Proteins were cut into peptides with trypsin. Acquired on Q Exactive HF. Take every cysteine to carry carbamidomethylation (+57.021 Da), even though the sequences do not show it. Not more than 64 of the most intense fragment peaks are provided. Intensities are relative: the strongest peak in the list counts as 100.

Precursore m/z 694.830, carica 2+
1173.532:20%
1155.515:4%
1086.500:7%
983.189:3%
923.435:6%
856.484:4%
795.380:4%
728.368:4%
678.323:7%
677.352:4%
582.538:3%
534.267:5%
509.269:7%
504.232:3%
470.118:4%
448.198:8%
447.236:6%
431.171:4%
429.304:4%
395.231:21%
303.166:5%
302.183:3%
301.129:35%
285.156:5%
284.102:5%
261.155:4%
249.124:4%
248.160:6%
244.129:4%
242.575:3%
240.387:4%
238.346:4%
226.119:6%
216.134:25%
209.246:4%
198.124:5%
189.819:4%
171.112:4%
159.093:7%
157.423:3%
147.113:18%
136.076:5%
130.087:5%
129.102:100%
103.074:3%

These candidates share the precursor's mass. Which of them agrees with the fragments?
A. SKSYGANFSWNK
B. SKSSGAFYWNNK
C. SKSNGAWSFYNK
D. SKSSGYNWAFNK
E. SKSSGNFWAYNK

A, peptide SKSYGANFSWNK. Matched b and y ions by option: 10 for A, 6 for B, 6 for C, 6 for D and 6 for E.

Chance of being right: 0.90
Fragment ions: 147.113 is y1; 261.155 is y2; 447.236 is y3; 534.267 is y4; 795.380 is y6; 923.435 is y8; 1086.500 is y9; 1173.532 is y10; 216.134 is b2; 303.166 is b3; 129.102 is y1-18; 130.087 is y1-17; 244.129 is y2-17; 1155.515 is y10-18; 198.124 is b2-18; 285.156 is b3-18; 136.076 is Y immonium; 159.093 is W immonium